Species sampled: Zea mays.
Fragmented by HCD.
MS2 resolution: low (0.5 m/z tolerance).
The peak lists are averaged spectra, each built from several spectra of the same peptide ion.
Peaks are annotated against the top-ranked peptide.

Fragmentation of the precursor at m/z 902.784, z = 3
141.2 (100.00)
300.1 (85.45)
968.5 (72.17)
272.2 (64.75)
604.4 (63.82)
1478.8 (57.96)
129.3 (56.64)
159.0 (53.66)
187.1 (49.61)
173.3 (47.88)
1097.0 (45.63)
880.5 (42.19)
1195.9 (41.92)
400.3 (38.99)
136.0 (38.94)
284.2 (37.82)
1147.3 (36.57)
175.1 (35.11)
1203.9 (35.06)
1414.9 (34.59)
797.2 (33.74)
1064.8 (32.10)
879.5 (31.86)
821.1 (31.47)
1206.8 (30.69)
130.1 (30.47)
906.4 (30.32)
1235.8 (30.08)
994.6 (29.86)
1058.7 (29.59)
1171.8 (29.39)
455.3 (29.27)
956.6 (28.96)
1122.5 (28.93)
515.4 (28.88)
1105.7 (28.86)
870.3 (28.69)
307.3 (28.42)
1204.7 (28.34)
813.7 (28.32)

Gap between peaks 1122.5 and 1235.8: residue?
Subtraction gives 113.3, which matches the residue mass of leucine or isoleucine (L/I) (113.1).

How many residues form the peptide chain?
The peptide has 23 residues.

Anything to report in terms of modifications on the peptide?
Affirmative: oxidation on M17 and carbamidomethylation on C22.

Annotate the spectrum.
300.1 [b2], 968.5 [y16++], 272.2 [a2], 604.4 [y5], 1478.8 [y12], 159.0 [imm W], 1097.0 [y19++], 1147.3 [y20++], 1203.9 [y21++], 879.5 [y7], 1235.8 [y10], 994.6 [y8], 1122.5 [y9], 515.4 [b4], 1105.7 [y9-NH3], 307.3 [y2]

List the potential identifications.
IWNTGSINTQIGWLQDM[+15.9949]KPSLC[+57.0215]K [99%]

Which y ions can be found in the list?
y2, y5, y7, y8, y9, y10, y12, y16, y19, y20 and y21.

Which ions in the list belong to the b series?
b2 and b4.

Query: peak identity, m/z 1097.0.
m/z 1097.0 represents y19++, namely the last 19 residues (GSINTQIGWLQDMKPSLCK), charge 2+.